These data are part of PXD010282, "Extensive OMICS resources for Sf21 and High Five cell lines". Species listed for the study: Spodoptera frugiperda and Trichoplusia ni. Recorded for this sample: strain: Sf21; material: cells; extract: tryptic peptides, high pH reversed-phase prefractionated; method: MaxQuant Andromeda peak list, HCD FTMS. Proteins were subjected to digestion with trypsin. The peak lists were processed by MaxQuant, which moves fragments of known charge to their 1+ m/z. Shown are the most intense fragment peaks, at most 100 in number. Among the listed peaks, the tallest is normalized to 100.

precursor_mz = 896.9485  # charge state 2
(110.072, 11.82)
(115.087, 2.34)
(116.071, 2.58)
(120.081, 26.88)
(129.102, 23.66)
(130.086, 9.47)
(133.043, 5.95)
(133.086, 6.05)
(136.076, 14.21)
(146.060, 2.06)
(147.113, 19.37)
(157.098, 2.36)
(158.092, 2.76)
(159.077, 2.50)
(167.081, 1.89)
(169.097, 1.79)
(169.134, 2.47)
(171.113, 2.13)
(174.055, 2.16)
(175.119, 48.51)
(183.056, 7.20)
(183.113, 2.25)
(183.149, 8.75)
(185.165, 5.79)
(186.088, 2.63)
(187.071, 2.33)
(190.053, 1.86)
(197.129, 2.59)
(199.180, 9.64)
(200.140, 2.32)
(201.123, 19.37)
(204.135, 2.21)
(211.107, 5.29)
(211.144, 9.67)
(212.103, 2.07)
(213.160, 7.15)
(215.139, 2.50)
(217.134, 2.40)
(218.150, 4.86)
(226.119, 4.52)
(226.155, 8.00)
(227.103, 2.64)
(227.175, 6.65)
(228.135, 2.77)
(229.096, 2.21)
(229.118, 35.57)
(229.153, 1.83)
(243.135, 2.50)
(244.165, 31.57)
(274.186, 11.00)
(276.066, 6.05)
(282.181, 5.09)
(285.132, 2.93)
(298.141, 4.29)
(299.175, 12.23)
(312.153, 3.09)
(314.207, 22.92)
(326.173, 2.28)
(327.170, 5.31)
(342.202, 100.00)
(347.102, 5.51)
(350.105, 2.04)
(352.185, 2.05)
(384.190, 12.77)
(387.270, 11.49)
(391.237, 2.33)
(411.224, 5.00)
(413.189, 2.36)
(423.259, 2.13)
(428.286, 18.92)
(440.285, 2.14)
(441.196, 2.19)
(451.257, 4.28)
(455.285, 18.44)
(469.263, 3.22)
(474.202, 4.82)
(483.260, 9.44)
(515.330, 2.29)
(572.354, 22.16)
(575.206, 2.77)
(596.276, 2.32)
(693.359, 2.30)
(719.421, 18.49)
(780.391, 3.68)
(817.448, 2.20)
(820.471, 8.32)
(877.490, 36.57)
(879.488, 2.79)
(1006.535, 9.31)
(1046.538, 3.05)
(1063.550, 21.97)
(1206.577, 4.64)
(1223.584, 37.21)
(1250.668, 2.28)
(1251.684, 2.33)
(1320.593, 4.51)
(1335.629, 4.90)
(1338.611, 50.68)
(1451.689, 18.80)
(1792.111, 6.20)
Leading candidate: [Formyl]-SILLDC[Carbamidomethyl]GEGTFGQLVR
How sure: fairly confident
Alternatives: -
Theoretical neutral mass: 1791.8825 Da | Precursor error: -0.0 ppm | Bonds covered: 14 of 15 | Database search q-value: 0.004 | Measured neutral mass: 1791.882 Da
Peak assignments: 175.119 is y1 +R, 274.186 is y2 +V, 387.270 is y3 +L, 515.330 is y4 +Q, 572.354 is y5 +G, 719.421 is y6 +F, 820.471 is y7 +T, 877.490 is y8 +G, 1006.535 is y9 +E, 1063.550 is y10 +G, 1223.584 is y11 +C[Carbamidomethyl], 1338.611 is y12 +D, 1451.689 is y13 +L, 229.118 is b2 +[Formyl]-SI, 342.202 is b3 +L, 455.285 is b4 +L, 158.092 is y1-NH3, 1046.538 is y10-NH3, 1320.593 is y12-H2O, 211.107 is b2-H2O, 201.123 is a2, 314.207 is a3, 159.077 is internal GT, 185.165 is internal LV-CO, 186.088 is internal GQ, 187.071 is internal GE, 199.180 is internal IL-CO, 213.160 is internal LV, 227.175 is internal IL, 276.066 is internal DC[Carbamidomethyl], 347.102 is internal C[Carbamidomethyl]GE, 120.081 is imm(F), 133.043 is imm(C(cam))